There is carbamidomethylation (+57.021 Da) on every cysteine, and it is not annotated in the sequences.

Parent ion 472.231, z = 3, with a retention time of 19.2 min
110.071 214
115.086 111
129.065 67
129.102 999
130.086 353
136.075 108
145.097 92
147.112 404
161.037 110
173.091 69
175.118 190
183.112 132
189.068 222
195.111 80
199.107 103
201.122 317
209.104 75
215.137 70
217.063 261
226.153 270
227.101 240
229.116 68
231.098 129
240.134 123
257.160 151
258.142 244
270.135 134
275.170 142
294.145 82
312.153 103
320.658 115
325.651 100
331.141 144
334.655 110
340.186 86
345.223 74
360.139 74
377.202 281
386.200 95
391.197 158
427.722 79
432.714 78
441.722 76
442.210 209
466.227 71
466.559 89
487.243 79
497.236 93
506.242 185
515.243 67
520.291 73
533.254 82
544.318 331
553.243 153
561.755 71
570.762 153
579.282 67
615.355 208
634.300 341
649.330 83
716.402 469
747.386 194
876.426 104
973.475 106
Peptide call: M(ox)S(-h2o)PKPELTEEQK
Confidence in the match: probable, 90%
Lower-ranked matches: n/a
Chemical formula: C60H99N15O22S | Share of listed intensity explained: 61% | Source protein: Centrin-2 (CETN2, P41208) | Residues: 19-30 | Taxon: Homo sapiens
Annotation: 129.102: y1-H2O; 130.086: y1-NH3; 147.112: y1; 189.068: a2; 199.107: internal PE-CO; 215.137: internal LT; 217.063: b2; 226.153: internal PK; 227.101: internal PE; 231.098: internal TE; 257.160: y2-H2O; 258.142: y2-NH3; 270.135: b5²⁺; 275.170: y2; 325.651: b6-H2O²⁺; 334.655: b6²⁺; 340.186: internal PEL; 360.139: internal TEE; 386.200: y3-H2O; 391.197: b7²⁺; 432.714: b8-H2O²⁺; 441.722: b8²⁺; 442.210: b4; 466.227: precursor-H2O³⁺; 466.559: precursor-NH3³⁺; 487.243: y8²⁺; 497.236: b9-H2O²⁺; 506.242: b9²⁺; 515.243: y4-H2O; 533.254: y4; 561.755: b10-H2O²⁺; 570.762: b10²⁺; 634.300: y5; 747.386: y6; 876.426: y7; 973.475: y8

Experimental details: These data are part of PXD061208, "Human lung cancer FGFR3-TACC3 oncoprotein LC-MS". The sample originates from Homo sapiens. RIPA lysis, anti-FLAG M2 bead immunoprecipitation, FASP trypsin digestion; nanoLC (C18, 60 min gradient) on Orbitrap Exploris 480 with FAIMS (-40/-60 V), DDA HCD, label-free. Enzyme used for proteolysis: trypsin. Setup: Orbitrap Exploris 480, HCD.